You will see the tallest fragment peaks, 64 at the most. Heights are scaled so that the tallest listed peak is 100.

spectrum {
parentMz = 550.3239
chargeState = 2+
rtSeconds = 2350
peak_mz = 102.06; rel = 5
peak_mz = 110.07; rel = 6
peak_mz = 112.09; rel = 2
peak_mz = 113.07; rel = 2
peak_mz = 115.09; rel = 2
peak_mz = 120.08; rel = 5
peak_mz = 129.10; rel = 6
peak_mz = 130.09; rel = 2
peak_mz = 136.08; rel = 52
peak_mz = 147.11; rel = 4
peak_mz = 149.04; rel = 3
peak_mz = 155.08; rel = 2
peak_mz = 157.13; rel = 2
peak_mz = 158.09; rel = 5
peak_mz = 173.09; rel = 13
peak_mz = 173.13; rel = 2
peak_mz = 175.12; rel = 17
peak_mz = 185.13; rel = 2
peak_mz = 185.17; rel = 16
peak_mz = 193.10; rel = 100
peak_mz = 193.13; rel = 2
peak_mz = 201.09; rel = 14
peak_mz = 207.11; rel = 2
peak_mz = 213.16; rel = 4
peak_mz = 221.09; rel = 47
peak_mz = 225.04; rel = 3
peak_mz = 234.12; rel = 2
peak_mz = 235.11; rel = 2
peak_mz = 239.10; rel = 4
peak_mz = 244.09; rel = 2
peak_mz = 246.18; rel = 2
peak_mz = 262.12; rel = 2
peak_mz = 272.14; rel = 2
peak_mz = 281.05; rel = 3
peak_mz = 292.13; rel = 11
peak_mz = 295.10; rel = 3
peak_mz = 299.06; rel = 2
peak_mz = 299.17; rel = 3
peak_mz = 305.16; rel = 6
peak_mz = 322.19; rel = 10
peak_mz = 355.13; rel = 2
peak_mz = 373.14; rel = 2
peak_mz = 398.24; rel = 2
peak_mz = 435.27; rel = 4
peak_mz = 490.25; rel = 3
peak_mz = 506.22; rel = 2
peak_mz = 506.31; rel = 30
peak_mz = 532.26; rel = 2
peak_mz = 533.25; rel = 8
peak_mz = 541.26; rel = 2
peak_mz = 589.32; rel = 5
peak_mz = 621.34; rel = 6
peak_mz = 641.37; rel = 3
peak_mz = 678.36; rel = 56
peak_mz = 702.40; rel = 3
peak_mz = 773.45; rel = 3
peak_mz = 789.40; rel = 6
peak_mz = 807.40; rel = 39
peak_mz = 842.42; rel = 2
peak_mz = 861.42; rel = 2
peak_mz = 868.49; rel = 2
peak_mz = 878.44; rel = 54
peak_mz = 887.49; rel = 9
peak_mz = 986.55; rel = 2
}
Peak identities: 147.11 = y1 +K; 246.18 = y2 +V; 490.25 = y4 +DE; 589.32 = y5 +V; 702.40 = y6 +L; 773.45 = y7 +A; 887.49 = y8 +N; 986.55 = y9 +V; 213.16 = b2 +IV; 398.24 = b4 +NA; 129.10 = y1-H2O; 130.09 = y1-NH3; 185.17 = a2; 102.06 = imm. E
Call: IVNALVDEVK
Chance of being right: 0.90
Other contenders: none found
Elemental formula: C49H86N12O16 | Calculated mass: 1098.6285 Da | Precursor error: +4.3 ppm | Share of listed intensity explained: 11% | Bond coverage: 8 of 9 | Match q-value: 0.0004 | Protein: D-lactate dehydrogenase [cytochrome] 1, mitochondrial (DLD1, P32891) | Position in protein: 400-409 | Species: Saccharomyces cerevisiae | Measured neutral mass: 1098.633 Da | Order not shown by the fragments: D7-E8

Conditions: Sample organism: Saccharomyces cerevisiae. Sample details: material: mitochondria; genotype: wild type; method: Orbitrap Exploris 480, DDA positive mode. Digested with trypsin. Which fragmentation method? HCD.